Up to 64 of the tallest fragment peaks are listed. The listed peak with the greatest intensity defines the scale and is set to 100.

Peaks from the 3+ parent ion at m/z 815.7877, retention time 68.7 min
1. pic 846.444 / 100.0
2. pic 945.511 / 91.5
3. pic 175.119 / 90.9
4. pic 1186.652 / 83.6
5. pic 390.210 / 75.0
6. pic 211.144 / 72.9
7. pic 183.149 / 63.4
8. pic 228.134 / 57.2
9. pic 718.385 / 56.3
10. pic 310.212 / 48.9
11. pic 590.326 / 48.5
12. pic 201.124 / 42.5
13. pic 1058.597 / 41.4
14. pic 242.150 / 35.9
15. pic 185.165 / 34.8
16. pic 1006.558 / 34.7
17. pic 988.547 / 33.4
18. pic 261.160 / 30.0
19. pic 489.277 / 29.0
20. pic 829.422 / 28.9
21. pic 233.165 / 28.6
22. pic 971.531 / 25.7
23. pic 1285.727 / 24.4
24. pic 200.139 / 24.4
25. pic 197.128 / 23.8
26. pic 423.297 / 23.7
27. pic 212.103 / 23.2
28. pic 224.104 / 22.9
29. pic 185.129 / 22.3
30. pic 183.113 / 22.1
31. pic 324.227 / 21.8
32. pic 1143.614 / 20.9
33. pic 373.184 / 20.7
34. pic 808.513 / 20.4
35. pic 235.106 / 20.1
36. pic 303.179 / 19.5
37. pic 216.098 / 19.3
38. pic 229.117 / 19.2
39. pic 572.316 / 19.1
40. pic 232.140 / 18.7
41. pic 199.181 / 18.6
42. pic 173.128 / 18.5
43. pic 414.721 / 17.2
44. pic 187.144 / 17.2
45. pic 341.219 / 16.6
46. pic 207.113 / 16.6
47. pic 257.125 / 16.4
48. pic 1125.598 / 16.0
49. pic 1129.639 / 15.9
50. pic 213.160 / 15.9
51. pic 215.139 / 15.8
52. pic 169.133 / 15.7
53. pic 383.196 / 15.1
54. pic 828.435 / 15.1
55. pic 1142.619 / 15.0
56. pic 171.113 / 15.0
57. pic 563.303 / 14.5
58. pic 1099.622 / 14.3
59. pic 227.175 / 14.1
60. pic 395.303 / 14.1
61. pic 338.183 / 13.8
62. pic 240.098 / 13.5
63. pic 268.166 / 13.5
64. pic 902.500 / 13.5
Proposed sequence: no reliable match
Measured neutral mass: 2444.341 Da

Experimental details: Cleavage enzyme: trypsin. Acquired with HCD fragmentation.